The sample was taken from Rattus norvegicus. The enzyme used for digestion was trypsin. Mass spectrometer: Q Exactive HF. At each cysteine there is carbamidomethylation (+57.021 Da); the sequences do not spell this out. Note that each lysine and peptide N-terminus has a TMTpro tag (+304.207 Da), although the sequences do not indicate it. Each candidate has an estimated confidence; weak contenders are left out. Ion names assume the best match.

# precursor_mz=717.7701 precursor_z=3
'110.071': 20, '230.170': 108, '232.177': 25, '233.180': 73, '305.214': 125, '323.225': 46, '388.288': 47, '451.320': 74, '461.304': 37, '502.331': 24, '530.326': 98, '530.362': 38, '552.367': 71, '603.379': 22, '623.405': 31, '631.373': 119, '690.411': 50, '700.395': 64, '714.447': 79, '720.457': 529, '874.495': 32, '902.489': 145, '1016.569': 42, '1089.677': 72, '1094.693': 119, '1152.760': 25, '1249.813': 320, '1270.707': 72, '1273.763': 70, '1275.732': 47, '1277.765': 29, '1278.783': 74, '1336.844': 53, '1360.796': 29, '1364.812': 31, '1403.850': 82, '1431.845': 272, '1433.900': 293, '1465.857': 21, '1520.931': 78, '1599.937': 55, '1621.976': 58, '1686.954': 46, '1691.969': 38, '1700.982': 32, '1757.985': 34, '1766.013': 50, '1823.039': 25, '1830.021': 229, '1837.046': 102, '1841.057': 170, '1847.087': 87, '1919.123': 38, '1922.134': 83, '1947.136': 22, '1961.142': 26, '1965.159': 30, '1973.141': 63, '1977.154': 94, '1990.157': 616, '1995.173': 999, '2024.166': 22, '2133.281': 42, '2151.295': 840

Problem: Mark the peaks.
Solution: 451.320 [y1+], 552.367 [y2+], 623.405 [y3+], 720.457 [y4+], 1152.760 [y5+], 1249.813 [y6+], 1336.844 [y7+], 1433.900 [y8+], 1520.931 [y9+], 1621.976 [y10+], 530.326 [b2+], 631.373 [b3+], 902.489 [b6+], 1431.845 [b8+], 1599.937 [b10+], 1700.982 [b11+], 700.395 [b4-H2O+], 502.331 [a2+], 603.379 [a3+], 874.495 [a6+], 1403.850 [a8+], 2151.295 [precursor+], 714.447 [PSPK internal], 305.214 [whole tag]

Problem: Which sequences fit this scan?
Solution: PQTSPSPKPATK (confidence 99%)

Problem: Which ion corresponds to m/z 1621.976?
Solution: Assignment for m/z 1621.976: y10+, i.e. the last 10 residues (TSPSPKPATK), charge 1+.